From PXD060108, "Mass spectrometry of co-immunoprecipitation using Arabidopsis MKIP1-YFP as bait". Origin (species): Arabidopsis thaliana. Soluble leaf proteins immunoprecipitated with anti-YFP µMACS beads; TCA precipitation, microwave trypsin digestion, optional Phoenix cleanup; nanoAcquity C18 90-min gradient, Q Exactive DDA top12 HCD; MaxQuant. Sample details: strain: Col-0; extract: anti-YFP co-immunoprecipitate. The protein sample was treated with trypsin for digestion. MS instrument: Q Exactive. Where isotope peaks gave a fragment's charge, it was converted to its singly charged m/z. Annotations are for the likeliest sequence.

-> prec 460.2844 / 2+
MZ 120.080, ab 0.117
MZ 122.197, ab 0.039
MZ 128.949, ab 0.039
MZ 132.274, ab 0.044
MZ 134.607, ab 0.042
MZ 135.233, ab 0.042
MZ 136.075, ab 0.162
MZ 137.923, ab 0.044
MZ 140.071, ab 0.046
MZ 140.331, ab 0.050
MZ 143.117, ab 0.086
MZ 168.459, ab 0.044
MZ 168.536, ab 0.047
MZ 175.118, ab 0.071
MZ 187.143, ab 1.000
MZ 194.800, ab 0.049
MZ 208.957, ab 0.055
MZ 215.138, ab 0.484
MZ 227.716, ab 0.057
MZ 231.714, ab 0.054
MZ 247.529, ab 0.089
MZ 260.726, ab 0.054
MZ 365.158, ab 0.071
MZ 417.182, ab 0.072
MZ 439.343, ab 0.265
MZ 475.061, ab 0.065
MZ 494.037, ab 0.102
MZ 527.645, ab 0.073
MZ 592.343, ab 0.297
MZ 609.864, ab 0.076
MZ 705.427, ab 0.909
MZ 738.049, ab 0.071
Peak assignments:
  592.343 y5
  705.427 y6
  215.138 b2
  187.143 a2
  120.080 immonium F
Shortlist:
1) TLLLANFK	75%
Measured neutral mass: 918.554 Da